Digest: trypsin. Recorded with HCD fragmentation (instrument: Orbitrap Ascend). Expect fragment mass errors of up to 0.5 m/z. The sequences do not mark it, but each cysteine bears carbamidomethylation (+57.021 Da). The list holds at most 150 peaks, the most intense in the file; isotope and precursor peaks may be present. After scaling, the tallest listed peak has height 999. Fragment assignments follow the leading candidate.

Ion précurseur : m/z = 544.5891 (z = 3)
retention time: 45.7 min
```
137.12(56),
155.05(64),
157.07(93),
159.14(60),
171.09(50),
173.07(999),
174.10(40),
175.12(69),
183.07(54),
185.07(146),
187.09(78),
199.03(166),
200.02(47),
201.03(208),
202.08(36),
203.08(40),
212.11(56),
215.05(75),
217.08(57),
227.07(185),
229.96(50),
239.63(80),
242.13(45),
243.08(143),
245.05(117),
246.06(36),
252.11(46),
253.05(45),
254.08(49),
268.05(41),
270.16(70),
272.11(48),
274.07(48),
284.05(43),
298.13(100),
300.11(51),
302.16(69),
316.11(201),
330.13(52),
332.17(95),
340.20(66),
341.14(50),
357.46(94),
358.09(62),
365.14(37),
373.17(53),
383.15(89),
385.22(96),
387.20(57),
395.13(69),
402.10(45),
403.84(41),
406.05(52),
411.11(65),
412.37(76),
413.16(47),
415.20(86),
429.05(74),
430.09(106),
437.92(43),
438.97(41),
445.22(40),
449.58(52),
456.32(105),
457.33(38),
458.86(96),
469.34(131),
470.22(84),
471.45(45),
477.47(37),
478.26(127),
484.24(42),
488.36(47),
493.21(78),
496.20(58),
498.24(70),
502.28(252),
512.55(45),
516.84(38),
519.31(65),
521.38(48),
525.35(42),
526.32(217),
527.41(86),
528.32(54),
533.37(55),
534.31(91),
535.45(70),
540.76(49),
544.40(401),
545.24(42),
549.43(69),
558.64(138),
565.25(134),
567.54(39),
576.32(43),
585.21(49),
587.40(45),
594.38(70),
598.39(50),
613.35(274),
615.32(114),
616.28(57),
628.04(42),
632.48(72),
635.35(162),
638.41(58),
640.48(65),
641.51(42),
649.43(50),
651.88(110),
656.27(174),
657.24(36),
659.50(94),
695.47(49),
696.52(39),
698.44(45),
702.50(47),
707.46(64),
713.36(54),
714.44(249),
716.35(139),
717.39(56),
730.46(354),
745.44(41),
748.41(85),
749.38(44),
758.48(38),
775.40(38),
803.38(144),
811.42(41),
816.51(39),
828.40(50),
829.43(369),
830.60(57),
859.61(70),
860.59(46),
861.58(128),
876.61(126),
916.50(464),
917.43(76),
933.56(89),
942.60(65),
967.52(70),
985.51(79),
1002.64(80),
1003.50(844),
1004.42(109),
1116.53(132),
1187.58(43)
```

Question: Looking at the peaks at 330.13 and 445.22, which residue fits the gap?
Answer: It works out to 115.09, which fits aspartate (D) (residue mass 115.03).

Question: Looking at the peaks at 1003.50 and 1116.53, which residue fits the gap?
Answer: The match is leucine or isoleucine (L/I): gap 113.03, residue mass 113.08.

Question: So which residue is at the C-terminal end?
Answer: Arginine (R).

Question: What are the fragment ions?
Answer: [(173.07, "a2"), (185.07, "y1"), (201.03, "b2"), (330.13, "b3"), (332.17, "y2"), (415.20, "y7++"), (445.22, "b4"), (458.86, "y8++"), (469.34, "y3"), (478.26, "y13+++"), (498.24, "b5-H2O"), (502.28, "y9++"), (526.32, "y4"), (527.41, "y4 M+1"), (613.35, "y5"), (651.88, "y12++"), (714.44, "y6"), (716.35, "b7 or y13++"), (803.38, "b8"), (829.43, "y7"), (830.60, "y7 M+1"), (916.50, "y8"), (917.43, "y8 M+1"), (1003.50, "y9"), (1004.42, "y9 M+1"), (1116.53, "y10"), (1187.58, "y11")]

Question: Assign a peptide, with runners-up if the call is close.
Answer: SLEDALSSDTSGHFR[Label:13C(6)15N(4)]
Assignment confidence: 0.99

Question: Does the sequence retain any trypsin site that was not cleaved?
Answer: No missed sites.

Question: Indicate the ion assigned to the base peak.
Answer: The peak at m/z 173.07 is a2: the first 2 residues (SL), charge 1+, minus CO.